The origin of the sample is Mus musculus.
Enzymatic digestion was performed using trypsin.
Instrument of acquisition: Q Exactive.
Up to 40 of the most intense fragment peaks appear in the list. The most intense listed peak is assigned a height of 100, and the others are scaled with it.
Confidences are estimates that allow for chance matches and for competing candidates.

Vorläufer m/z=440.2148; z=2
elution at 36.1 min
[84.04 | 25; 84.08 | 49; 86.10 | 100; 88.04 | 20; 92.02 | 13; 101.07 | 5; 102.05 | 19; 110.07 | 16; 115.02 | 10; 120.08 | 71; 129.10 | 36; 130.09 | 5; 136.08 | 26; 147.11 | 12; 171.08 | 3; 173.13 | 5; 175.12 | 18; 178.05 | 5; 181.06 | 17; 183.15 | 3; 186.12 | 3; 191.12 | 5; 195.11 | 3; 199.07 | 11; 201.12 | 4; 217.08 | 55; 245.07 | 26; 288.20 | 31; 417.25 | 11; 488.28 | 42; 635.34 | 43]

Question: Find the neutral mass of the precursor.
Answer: 878.415 Da, the result of (m/z minus 1.00728) times 2.

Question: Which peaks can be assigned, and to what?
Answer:
175.12	y(1) +R
288.20	y(2) +L
488.28	y(4) +AE
635.34	y(5) +F
245.07	b(2) +DE
88.04	a(1)
217.08	a(2)
84.04	E-H2O immonium
86.10	L/I immonium
102.05	E immonium
120.08	F immonium

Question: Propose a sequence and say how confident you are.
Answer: DEFAELR - 99%

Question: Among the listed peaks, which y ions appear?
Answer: y1, y2, y4 and y5.